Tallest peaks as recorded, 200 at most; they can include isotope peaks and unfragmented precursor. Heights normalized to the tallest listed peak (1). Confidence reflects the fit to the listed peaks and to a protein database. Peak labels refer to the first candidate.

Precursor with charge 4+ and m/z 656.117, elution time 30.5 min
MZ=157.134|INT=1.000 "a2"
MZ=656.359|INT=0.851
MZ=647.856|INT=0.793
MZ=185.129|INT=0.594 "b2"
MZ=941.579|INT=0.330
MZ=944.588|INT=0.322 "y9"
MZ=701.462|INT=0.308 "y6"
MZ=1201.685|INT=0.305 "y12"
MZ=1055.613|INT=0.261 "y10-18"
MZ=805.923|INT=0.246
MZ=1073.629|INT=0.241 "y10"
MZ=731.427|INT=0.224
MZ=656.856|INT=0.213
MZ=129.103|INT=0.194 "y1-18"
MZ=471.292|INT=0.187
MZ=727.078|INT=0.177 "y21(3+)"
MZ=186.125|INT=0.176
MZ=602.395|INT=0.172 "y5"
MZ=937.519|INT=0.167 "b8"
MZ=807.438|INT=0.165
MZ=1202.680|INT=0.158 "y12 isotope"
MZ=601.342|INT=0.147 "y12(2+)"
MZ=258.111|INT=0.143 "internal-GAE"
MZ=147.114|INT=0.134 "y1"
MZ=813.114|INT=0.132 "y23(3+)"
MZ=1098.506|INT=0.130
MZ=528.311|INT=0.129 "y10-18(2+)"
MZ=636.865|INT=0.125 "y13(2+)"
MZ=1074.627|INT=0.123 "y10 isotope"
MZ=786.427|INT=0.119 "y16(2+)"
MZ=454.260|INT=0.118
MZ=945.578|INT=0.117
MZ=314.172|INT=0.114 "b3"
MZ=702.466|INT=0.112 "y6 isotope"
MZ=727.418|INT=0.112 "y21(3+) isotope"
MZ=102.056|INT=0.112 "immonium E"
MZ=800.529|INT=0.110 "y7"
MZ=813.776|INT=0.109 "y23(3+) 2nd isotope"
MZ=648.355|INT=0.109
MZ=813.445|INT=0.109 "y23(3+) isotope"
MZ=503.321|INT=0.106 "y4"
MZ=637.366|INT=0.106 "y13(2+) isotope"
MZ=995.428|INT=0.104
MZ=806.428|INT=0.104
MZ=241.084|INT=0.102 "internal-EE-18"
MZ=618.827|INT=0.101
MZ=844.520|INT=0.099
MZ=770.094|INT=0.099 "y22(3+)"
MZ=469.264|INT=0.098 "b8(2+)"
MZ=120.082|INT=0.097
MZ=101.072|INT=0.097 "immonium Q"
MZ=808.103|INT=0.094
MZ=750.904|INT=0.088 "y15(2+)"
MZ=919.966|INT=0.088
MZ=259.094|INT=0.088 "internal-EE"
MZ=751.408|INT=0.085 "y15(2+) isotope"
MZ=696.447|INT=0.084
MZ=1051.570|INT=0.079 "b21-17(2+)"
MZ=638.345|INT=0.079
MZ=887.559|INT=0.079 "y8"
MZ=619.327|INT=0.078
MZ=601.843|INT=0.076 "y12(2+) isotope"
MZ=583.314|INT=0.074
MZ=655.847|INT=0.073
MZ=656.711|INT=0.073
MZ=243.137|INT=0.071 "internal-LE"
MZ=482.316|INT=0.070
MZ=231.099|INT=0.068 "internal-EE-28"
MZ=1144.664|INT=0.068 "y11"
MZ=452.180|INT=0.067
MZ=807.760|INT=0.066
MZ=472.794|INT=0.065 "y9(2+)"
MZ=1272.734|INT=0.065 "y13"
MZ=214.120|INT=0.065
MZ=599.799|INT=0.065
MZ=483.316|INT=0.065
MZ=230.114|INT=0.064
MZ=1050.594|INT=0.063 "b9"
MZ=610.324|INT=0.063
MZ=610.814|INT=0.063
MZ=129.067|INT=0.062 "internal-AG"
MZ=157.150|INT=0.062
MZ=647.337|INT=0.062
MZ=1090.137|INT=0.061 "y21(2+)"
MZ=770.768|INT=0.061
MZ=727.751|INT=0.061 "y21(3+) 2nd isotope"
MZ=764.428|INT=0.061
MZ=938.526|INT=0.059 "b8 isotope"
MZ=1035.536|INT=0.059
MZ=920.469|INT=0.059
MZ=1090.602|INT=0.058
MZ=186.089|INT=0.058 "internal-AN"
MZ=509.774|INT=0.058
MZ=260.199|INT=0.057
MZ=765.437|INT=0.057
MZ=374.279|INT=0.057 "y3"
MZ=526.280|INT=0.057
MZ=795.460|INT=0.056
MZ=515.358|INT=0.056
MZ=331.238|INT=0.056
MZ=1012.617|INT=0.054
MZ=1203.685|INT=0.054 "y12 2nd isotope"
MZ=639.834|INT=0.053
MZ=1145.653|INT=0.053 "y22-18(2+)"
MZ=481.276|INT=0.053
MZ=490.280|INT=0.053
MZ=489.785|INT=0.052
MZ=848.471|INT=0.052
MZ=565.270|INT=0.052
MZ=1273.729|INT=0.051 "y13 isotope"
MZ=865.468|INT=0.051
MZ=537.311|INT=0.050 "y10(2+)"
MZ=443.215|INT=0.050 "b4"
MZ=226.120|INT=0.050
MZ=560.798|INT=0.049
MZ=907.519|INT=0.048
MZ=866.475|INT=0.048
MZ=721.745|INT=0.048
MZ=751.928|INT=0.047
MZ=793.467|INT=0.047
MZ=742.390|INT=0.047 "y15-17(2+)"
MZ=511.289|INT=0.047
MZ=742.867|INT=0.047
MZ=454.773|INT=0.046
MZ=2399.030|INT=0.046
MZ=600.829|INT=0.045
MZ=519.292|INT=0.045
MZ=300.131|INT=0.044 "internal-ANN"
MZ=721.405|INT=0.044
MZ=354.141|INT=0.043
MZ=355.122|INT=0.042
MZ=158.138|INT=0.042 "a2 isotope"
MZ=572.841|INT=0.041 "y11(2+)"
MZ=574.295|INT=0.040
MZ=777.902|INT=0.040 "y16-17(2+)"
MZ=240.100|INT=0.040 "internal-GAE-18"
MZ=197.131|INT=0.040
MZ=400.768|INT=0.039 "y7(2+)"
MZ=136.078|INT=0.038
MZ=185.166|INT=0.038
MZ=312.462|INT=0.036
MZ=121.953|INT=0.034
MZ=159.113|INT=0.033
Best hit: ALEEPLRQIANNAGAEGSVVVEKVK (confidence 99%)
Modifications: none | Chemical formula: C113H193N33O38 | Calculated monoisotopic mass: 2620.4184 Da | Share of listed intensity explained: 52% | Backbone bonds with an ion: 18 of 24 | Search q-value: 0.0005 | Source protein: Chaperonin GroEL (groEL, A0A1M6E6S5) | Observed mass: 2620.439 Da

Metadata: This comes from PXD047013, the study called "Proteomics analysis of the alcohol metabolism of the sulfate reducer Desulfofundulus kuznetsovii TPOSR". Organism of origin: Desulfofundulus sp. TPOSR. Peptides were generated by digestion with trypsin. Measured on Orbitrap Exploris 480 (HCD).